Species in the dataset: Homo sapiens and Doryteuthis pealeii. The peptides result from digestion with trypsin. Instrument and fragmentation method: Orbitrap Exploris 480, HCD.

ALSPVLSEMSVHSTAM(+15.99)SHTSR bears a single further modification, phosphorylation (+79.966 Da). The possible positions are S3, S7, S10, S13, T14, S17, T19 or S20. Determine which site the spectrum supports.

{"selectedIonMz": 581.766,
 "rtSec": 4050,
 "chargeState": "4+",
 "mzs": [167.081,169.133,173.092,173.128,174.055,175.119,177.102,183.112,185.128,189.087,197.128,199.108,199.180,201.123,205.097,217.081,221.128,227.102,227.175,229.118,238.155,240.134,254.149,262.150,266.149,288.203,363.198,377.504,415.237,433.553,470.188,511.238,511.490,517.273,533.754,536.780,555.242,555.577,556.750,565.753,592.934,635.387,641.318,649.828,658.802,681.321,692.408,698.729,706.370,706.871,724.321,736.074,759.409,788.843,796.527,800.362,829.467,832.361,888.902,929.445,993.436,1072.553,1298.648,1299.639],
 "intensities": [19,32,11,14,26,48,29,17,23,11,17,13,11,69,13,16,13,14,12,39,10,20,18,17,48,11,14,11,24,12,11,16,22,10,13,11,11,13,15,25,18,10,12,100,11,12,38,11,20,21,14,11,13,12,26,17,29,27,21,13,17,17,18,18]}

ALS(+79.97)PVLSEMSVHSTAM(+15.99)SHTSR, modified at S3. It is S3, and not S7, that fits y16^3+ at 592.934, y15^2+ at 832.361 and y16^2+ at 888.902. Ion(s) y16^3+ at 592.934, y15^2+ at 832.361 and y16^2+ at 888.902: match for S3, no match for S10. The observation of y10^2+ at 565.753, y15^2+ at 832.361 and y16^2+ at 888.902 is consistent with S3 and inconsistent with S13.

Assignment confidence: 0.99
Peak annotations: 175.12 -> y1, 185.13 -> b2, 254.15 -> b3-98, 262.15 -> y2, 363.20 -> y3, 377.50 -> y10^3+, 533.75 -> y10-64^2+, 555.24 -> y15^3+, 555.58 -> y15^3+ iso1, 556.75 -> y10-18^2+, 565.75 -> y10^2+, 592.93 -> y16^3+, 658.80 -> y12^2+, 724.32 -> y13^2+, 788.84 -> y14^2+, 800.36 -> y15-64^2+, 832.36 -> y15^2+, 888.90 -> y16^2+, 929.45 -> y9-64, 993.44 -> y9